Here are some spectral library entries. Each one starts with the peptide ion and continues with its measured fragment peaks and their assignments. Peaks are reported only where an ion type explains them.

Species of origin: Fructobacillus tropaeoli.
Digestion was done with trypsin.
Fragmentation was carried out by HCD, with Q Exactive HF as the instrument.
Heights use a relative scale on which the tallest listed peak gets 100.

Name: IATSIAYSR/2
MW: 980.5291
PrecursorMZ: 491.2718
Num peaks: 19
74.061 6 imm(T)
86.097 100 imm(L/I)
136.076 29 imm(Y)
145.097 3 internal AT-CO
157.133 28 a2
161.092 3 internal TS-CO
171.076 4 internal TS-H2O
173.092 3 internal AT
175.119 5 y1
185.128 24 b2
189.086 3 internal TS
245.125 3 y2-NH3
262.152 3 y2
355.195 5 b4-H2O
425.214 8 y3
496.251 22 y4
609.336 9 y5
696.368 8 y6
797.413 9 y7
Assignment confidence: 99%

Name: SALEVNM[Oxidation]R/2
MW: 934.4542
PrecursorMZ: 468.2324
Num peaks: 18
60.045 7 a1
72.081 15 imm(V)
84.045 11 imm(E-H2O)
86.097 100 imm(L/I)
87.056 5 imm(N)
102.056 8 imm(E)
131.081 32 a2
159.076 18 b2
175.118 10 y1
215.139 10 internal LE-CO
243.134 9 internal LE
272.161 4 b3
436.196 7 y3
471.268 14 y4-CH4SO
535.267 14 y4
600.309 15 y5-CH4SO
664.307 11 y5
713.389 6 y6-CH4SO
Assignment confidence: 98%

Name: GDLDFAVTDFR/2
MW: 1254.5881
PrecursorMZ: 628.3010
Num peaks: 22
72.081 14 imm(V)
86.097 100 imm(L/I)
120.081 18 imm(F)
143.118 6 internal AV-CO
145.061 3 a2
171.112 7 internal AV
173.056 8 b2
175.119 9 y1
201.123 7 internal VT
219.113 4 internal FA
229.118 13 internal DL
235.105 6 internal DF-CO
263.102 5 internal DF
286.139 7 b3
322.186 51 y2
334.139 3 internal DFA
401.165 7 b4
437.214 3 y3
538.261 9 y4
637.327 13 y5
708.368 15 y6
855.433 4 y7
Assignment confidence: 99%